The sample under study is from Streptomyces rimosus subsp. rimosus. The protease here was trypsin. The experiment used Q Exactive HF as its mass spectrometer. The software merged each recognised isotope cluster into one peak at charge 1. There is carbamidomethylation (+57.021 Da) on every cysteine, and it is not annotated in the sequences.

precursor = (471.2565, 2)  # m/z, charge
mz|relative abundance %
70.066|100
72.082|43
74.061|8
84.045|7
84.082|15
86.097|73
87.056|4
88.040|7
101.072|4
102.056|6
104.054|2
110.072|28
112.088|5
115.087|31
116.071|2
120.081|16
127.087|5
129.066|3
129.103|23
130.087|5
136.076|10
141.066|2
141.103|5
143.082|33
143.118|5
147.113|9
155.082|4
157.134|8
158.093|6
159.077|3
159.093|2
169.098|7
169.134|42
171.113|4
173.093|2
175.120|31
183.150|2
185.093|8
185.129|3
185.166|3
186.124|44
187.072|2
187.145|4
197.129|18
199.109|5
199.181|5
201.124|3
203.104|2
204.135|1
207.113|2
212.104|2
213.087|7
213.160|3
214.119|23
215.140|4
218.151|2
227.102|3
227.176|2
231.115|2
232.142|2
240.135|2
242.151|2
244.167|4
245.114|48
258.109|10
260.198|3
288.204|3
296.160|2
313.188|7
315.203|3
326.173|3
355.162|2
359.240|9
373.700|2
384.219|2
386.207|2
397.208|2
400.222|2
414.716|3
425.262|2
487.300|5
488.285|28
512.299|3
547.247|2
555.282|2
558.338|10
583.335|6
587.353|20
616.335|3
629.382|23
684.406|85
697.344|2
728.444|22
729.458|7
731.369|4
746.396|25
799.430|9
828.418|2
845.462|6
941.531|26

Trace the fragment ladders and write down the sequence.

Converting the precursor at m/z 471.2565 (2+) to neutral mass gives 940.498 Da.

y ions: C-terminus first, starting mass water plus a proton (19.018):
y1 175.120: +156.102 = R
y2 288.204: +113.084 = L/I
y3 359.240: +71.036 = A
y4 488.285: +129.045 = E
y5 587.353: +99.068 = V
y6 684.406: +97.053 = P
y7 799.430: +115.024 = D
From the last y ion to the intact peptide (MH+): 142.08 = tentatively A + A

b fragments, read from the N-terminus, starting with one proton (1.007):
b2 143.082: +142.075 = tentatively A + A
b3 258.109: +115.027 = D
b4 355.162: +97.053 = P

So far the sequence reads [142.075]DPVEALR, with masses in place of the unread parts. Mass does not tell L from I, so L stands for either.

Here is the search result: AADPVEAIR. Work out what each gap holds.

Gap 142.075 -> AA (142.074)
The whole peptide comes to 940.498 Da, against 940.498 measured.

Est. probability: 0.99
Assignments: Imm-P 70.066, Imm-V 72.082, Imm-E-18 84.045, Imm-L/I 86.097, Imm-D 88.040, Imm-E 102.056, Imm-R-17 112.088, a(2) 115.087, b(2) 143.082, internal-AI-28 157.134, y(1)-17 158.093, internal-AD-28 159.077, internal-PV-28 169.134, y(1) 175.120, internal-DP-28 185.093, internal-AI 185.129, internal-AD 187.072, internal-PV 197.129, internal-DP 213.087, b(3) 258.109, y(2) 288.204, internal-PVE 326.173, b(4) 355.162, y(3) 359.240, internal-PVEA 397.208, y(7)(2+) 400.222, y(4) 488.285, y(5) 587.353, y(6) 684.406, y(7) 799.430